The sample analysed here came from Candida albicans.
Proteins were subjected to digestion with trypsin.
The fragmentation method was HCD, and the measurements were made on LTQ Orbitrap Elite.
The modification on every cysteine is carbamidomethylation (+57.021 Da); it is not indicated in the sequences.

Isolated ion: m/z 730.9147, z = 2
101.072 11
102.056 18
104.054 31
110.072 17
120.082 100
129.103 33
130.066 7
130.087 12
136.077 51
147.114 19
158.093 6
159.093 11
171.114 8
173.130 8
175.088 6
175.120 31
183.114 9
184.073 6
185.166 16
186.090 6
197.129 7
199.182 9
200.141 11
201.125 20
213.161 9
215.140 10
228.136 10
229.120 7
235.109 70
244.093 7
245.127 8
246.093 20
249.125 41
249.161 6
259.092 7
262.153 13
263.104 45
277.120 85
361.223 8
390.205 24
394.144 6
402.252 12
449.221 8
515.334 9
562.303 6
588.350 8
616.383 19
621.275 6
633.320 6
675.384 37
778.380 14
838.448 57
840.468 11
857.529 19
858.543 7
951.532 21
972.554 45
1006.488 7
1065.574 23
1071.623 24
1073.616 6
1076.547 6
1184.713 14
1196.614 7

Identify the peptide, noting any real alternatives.
FELVDQLTLGGLR (99%)

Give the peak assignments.
120.082 = immonium F, 277.120 = b2, 972.554 = y9, 249.125 = a2, 175.120 = y1, 1071.623 = y10, 390.205 = b3, 857.529 = y8, 616.383 = y6, 102.056 = immonium E, 1184.713 = y11, 402.252 = y4, 101.072 = immonium Q, 228.136 = internal-LGG, 515.334 = y5, 158.093 = y1-NH3

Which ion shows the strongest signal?
That peak, m/z 120.082, is immonium F: the immonium ion of phenylalanine.

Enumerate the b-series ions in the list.
b2 and b3.